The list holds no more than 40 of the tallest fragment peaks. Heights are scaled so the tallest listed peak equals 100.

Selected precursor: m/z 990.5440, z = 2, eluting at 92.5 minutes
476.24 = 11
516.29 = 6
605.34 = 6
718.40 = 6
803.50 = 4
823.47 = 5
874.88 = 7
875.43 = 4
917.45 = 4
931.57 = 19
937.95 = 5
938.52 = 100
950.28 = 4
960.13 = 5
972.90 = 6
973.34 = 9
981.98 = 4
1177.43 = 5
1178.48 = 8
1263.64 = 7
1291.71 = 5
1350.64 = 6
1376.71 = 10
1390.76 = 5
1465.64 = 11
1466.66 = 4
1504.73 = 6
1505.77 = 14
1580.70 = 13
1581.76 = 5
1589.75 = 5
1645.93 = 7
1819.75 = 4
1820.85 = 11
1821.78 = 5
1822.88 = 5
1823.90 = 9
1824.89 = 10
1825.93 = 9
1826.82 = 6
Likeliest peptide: [TMTpro]-SNVLC[Carbamidomethyl]DALLVDTISR - good, 90%
Modifications: a TMTpro tag on the N-terminus and carbamidomethylation on C5 | Monoisotopic mass: 1979.0682 Da | Bond coverage: 4 of 14 | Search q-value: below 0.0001 | Stretches of unproven order: S1-V3, C5-L8, L9-D11, T12-R15
Identified fragments: 476.24 y4, 605.34 b3, 718.40 b4, 803.50 y7, 1177.43 b8, 1504.73 b11

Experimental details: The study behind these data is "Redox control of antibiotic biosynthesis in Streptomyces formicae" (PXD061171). Taxonomy: Streptomyces formicae. Digestion enzyme: trypsin. Peptides were fragmented with CID and the spectra were recorded on Orbitrap Eclipse. Fragment m/z values are accurate only to about 0.5.